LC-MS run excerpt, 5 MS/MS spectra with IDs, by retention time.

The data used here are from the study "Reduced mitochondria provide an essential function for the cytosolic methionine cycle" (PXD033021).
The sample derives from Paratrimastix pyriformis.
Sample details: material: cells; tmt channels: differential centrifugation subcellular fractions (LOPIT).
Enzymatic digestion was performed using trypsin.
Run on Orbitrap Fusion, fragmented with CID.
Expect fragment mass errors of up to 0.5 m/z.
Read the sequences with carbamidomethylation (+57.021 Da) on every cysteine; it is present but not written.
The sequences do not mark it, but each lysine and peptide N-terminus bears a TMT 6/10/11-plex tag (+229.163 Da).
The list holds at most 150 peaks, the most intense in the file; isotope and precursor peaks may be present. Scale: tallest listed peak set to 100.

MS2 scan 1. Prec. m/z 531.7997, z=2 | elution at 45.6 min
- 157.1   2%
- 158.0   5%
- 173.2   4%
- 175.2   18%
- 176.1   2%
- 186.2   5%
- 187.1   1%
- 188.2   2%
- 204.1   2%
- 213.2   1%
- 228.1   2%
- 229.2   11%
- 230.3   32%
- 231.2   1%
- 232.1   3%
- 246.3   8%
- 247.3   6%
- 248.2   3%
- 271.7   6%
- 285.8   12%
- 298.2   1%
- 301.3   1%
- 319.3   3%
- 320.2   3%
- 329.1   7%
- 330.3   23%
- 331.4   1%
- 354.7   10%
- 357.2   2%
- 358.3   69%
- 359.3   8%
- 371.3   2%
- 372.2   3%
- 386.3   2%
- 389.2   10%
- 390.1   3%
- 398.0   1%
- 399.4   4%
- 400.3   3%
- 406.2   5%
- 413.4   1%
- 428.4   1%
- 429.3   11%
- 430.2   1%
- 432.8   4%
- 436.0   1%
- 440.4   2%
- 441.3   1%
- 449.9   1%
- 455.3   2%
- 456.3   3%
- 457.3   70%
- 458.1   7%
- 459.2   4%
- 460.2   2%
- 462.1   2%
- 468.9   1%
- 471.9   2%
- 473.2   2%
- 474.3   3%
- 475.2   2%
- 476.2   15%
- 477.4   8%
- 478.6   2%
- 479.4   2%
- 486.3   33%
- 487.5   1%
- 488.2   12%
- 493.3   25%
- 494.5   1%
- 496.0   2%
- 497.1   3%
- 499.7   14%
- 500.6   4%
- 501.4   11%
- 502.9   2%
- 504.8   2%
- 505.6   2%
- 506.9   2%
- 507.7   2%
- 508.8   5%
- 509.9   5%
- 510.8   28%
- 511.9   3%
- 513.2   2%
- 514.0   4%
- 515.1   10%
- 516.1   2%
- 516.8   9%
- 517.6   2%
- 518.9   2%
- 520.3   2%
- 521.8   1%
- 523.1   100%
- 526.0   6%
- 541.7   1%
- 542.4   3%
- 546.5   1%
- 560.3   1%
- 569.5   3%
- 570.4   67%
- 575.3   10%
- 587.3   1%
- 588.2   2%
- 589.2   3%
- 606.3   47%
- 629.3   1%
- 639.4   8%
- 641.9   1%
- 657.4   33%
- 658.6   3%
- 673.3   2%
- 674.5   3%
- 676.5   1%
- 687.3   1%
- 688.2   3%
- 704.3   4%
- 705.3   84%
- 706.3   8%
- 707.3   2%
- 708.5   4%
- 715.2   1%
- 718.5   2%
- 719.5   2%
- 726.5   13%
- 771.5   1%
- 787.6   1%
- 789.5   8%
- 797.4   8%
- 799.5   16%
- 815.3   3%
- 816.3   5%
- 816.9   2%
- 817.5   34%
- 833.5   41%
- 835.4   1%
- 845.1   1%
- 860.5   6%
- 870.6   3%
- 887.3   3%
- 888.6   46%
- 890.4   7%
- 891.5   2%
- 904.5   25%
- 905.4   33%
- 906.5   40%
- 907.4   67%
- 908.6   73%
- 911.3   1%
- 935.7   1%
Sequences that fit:
1. QVISCAR - 0.99
Ion assignments: y1 175.2, y2-NH3 229.2, y2 246.3, a1 330.3, b1 358.3, b1 isotope 359.3, y3-NH3 389.2, y3-NH3 isotope 390.1, y3 406.2, a2 429.3, b2 457.3, b2 isotope 458.1, y4-NH3 476.2, y4 493.3, y4 isotope 494.5, precursor-H2O²⁺ 523.1, a3 542.4, b3 570.4, y5 606.3, b4-H2O 639.4, b4 657.4, b4 isotope 658.6, y6 705.3, y6 isotope 706.3, a5 789.5, b5-H2O 799.5, b5 817.5, b6 888.6

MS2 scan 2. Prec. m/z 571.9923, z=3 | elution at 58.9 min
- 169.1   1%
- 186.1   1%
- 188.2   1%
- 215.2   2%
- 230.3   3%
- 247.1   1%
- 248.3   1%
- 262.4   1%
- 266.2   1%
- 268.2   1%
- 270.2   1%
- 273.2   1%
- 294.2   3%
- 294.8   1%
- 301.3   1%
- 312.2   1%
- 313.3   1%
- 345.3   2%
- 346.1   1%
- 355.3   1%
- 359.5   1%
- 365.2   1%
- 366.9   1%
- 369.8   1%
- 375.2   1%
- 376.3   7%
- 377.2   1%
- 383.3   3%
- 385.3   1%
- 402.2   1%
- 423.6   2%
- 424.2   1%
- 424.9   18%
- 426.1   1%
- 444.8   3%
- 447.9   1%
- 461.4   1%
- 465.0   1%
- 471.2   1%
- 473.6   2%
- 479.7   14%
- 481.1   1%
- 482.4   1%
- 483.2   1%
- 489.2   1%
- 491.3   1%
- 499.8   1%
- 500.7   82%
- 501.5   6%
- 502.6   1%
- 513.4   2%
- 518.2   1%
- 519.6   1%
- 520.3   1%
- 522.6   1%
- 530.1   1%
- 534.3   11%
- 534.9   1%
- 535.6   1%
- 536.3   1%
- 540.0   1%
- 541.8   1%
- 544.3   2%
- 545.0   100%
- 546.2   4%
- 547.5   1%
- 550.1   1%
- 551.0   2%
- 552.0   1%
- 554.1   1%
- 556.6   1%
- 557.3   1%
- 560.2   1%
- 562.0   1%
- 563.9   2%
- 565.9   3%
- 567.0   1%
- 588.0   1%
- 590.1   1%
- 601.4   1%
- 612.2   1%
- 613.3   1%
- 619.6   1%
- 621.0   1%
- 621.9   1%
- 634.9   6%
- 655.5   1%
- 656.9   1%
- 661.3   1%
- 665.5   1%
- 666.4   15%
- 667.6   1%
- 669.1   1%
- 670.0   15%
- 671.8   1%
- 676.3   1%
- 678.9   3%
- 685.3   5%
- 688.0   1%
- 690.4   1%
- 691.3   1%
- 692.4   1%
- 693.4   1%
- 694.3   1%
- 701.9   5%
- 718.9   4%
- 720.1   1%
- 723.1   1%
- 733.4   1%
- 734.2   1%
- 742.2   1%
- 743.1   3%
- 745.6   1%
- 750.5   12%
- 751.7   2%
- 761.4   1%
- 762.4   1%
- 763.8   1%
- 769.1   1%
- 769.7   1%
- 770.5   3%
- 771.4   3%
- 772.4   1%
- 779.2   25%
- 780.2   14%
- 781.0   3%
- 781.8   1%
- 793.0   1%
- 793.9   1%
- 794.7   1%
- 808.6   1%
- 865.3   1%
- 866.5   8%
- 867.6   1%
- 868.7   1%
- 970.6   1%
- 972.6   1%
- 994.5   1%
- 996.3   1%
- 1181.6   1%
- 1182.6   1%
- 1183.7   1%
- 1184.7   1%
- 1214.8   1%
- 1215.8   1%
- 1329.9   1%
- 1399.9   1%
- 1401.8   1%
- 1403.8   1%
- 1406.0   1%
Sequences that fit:
1. DGSVYDKDK - 0.90
Ion assignments: b1 345.3, y3²⁺ or b6-H2O²⁺ 424.9, y5²⁺ 563.9, b8²⁺ 670.0, y8²⁺ 685.3, b6 866.5, b6 isotope 867.6

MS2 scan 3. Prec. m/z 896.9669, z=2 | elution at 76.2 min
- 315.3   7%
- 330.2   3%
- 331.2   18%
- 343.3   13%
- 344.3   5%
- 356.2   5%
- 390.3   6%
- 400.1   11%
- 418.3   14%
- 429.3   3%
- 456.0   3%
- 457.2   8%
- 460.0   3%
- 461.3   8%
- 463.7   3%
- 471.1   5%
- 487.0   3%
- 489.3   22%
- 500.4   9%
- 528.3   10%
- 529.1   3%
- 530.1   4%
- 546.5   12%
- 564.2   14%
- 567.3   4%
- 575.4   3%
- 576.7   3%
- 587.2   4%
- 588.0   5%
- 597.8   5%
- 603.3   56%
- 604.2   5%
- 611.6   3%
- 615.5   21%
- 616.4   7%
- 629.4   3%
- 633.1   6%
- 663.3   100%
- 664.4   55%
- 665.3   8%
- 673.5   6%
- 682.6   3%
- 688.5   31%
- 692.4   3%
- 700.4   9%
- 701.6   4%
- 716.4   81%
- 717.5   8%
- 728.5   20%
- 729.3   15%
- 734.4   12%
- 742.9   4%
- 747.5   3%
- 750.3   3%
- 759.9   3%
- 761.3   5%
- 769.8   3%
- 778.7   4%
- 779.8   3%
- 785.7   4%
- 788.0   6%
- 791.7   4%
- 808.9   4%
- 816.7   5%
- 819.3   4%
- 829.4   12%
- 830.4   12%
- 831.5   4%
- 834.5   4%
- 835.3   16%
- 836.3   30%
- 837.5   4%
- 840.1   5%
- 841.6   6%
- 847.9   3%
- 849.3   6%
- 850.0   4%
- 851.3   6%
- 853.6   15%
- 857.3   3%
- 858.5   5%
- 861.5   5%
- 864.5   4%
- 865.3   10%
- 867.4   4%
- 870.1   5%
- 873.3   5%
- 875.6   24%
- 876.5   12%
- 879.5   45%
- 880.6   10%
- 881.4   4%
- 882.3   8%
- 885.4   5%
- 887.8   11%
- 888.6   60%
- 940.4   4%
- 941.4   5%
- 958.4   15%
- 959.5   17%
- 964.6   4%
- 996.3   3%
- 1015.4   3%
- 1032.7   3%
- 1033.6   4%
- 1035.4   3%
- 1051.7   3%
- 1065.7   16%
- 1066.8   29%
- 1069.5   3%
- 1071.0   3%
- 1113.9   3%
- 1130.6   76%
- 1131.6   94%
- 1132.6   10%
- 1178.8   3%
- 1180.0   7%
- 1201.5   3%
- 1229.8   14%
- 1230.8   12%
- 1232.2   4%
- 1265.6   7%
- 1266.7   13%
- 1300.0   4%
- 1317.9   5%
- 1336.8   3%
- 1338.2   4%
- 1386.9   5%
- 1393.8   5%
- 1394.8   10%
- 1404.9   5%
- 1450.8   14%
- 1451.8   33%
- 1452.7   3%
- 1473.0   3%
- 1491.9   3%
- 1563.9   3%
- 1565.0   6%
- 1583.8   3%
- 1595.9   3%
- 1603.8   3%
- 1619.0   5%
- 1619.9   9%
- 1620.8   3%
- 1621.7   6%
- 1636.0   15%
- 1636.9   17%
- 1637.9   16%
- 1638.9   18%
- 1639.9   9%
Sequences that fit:
1. LGGASITEGDVSSSQR - 0.99
Ion assignments: a1 315.3, b1 343.3, y3 390.3, y8²⁺ 418.3, a3 429.3, b3 457.2, a4 500.4, b4 528.3, b4 isotope 529.1, y5 564.2, b5 615.5, b5 isotope 616.4, y6 663.3, y6 isotope 664.4, y14-H2O²⁺ 688.5, a6 700.4, b6 728.5, b7 829.4, y8 835.3, precursor-H2O²⁺ 887.8, b10 1130.6, b11 1229.8, b11 isotope 1230.8, y12 1265.6, y15 1450.8, b15 1619.0

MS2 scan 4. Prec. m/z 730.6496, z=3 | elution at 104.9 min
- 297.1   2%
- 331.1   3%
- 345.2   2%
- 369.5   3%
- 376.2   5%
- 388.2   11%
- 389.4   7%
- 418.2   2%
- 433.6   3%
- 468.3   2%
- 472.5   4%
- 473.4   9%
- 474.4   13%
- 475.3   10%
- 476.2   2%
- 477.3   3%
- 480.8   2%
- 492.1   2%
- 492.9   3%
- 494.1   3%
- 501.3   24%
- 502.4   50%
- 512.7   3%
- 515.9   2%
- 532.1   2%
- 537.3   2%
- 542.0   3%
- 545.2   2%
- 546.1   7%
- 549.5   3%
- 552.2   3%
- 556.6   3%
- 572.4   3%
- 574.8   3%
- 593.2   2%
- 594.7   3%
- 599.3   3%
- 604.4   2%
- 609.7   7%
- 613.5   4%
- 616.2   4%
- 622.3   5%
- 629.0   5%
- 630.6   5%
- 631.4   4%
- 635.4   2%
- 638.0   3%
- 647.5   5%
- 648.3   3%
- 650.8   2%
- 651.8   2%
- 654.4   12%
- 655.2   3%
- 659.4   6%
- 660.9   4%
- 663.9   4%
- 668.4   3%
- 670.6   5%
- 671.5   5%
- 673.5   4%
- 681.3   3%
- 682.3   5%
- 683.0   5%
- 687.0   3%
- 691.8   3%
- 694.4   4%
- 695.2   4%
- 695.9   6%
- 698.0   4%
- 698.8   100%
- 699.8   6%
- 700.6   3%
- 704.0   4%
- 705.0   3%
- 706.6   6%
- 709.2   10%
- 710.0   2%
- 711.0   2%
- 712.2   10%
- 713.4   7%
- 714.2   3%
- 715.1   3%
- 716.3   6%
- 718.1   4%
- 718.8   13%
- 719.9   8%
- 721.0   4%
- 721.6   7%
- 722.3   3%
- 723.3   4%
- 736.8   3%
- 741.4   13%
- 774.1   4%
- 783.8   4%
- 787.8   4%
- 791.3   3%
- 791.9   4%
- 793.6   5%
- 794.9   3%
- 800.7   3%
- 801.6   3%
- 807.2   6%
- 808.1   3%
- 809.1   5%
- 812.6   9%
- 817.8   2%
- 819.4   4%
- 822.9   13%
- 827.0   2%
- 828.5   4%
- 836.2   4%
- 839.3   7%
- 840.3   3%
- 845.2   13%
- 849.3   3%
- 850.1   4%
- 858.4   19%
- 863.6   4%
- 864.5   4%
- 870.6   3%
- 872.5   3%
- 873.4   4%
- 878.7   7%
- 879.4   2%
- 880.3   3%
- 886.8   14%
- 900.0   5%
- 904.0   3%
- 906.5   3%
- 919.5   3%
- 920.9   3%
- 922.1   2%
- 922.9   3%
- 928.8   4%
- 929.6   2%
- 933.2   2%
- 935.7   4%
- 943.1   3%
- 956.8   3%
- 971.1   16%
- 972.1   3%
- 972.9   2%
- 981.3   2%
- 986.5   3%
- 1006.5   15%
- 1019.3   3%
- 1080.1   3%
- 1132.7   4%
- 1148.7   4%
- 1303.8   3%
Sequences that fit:
1. GTNECDIESM[Oxidation]VYAGPAAC - 0.90
Ion assignments: b2 388.2, y4 418.2, a3 474.4, b3 502.4, y6 546.1, y7 709.2, b11²⁺ 741.4, b12²⁺ 822.9, b13²⁺ 858.4, b14²⁺ 886.8, b16²⁺ 971.1, b17²⁺ 1006.5

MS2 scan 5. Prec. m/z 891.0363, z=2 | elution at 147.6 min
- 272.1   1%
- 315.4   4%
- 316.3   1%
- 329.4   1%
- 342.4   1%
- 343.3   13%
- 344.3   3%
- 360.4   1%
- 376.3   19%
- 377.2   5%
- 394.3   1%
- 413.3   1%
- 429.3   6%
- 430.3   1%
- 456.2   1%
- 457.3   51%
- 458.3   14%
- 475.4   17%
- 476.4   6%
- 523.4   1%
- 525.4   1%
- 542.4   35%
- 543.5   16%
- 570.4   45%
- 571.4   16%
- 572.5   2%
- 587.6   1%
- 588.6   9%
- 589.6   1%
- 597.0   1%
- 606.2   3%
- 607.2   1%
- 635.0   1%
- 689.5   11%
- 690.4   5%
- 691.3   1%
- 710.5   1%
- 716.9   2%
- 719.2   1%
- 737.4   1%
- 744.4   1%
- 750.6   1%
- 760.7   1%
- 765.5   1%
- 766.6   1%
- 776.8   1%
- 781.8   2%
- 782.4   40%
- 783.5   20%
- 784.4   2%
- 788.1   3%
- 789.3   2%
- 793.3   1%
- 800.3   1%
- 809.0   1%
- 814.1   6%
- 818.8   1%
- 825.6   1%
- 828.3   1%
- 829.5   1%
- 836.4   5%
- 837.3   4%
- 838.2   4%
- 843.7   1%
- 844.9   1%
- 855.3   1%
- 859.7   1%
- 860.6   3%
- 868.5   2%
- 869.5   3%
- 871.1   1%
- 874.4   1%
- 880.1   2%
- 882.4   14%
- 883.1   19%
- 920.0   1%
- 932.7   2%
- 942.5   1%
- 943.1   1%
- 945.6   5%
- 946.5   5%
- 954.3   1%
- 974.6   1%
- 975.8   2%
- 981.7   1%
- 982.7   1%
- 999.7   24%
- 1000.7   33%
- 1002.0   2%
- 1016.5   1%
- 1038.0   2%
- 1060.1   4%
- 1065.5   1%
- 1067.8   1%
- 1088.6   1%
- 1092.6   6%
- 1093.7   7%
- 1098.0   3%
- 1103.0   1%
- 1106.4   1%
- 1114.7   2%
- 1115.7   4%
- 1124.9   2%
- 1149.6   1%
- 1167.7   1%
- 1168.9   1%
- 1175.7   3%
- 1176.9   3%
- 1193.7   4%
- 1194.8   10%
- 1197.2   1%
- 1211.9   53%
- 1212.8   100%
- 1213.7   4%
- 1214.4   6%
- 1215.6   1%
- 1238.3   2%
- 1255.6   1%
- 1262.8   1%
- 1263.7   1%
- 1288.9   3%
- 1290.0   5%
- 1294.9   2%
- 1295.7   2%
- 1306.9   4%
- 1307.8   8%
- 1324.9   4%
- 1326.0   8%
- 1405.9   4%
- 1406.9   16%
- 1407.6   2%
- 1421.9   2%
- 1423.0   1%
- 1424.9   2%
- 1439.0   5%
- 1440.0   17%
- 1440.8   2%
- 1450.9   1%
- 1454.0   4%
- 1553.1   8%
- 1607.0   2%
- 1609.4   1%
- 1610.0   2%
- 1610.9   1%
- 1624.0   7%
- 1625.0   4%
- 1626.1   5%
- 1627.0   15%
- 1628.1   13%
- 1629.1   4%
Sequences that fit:
1. LNIPDYFTIVK - 0.99
Ion assignments: a1 315.4, b1 343.3, y1 376.3, y1 isotope 377.2, a2 429.3, b2 457.3, b2 isotope 458.3, y2 475.4, y2 isotope 476.4, a3 542.4, b3 570.4, y3 588.6, y3 isotope 589.6, y4 689.5, y4 isotope 690.4, b5 782.4, b5 isotope 783.5, precursor-H2O²⁺ 882.4, b6 945.6, y6 999.7, b7 1092.6, b8-H2O 1175.7, y8 1211.9, b9-H2O 1288.9, y9-NH3 1307.8, y9 1324.9, b10 1405.9, y10 1439.0